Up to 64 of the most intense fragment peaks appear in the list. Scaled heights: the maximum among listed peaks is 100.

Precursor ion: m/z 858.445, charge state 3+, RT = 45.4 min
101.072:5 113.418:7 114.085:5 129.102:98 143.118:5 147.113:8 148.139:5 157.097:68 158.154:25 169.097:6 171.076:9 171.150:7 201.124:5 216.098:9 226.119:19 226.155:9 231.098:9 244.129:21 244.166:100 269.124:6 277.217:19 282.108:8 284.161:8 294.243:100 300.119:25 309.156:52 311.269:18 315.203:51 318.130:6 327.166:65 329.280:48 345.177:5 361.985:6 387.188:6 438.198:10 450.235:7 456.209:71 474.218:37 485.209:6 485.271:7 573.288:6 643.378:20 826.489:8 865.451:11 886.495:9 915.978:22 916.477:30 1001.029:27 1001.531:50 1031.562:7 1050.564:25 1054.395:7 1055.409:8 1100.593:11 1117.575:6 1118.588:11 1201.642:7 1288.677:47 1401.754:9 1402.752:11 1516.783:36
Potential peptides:
  (carb)-ISTEVGITNVDLSTVDKDQSIAPK, probability 90%
PTMs: carbamylation on the N-terminus | Chemical formula: C109H185N29O42 | Calculated monoisotopic mass: 2572.3232 Da | Bond coverage: 18 of 23 | From protein: Dolichyl-diphosphooligosaccharide--protein glycosyltransferase subunit 2 (Rpn2, Q9DBG6) | Location: 369-392 | Taxon: Mus musculus | Precursor neutral mass: 2572.313 Da
Assigned peaks: 101.07 -> Q immonium, 129.10 -> a1, 147.11 -> y1, 157.10 -> b1, 169.10 -> int(AP), 201.12 -> int(LS), 216.10 -> int(TN), 226.12 -> b2-H2O, 226.16 -> y2-H2O, 231.10 -> int(TE), 244.13 -> b2, 244.17 -> y2, 300.12 -> int(STE-H2O), 315.20 -> y3, 318.13 -> int(STE), 327.17 -> b3-H2O, 345.18 -> b3, 387.19 -> int(TEVG), 456.21 -> b4-H2O, 474.22 -> b4, 573.29 -> b5, 643.38 -> y6, 865.45 -> y16 2+, 886.50 -> y8, 915.98 -> y17 2+, 916.48 -> y17 2+ isotope, 1001.03 -> y19 2+, 1001.53 -> y9, 1050.56 -> y20 2+, 1100.59 -> y10, 1201.64 -> y11, 1288.68 -> y12, 1401.75 -> y13, 1402.75 -> y13 isotope, 1516.78 -> y14

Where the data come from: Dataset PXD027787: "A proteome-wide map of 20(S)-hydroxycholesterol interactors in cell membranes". Sample species: Mus musculus. Recorded for this sample: strain: NIH3T3; material: cell lysate; extract: biotinylated 20(S)-hydroxycholesterol probe pulldown. The protease here was trypsin. Fragmentation was done with HCD.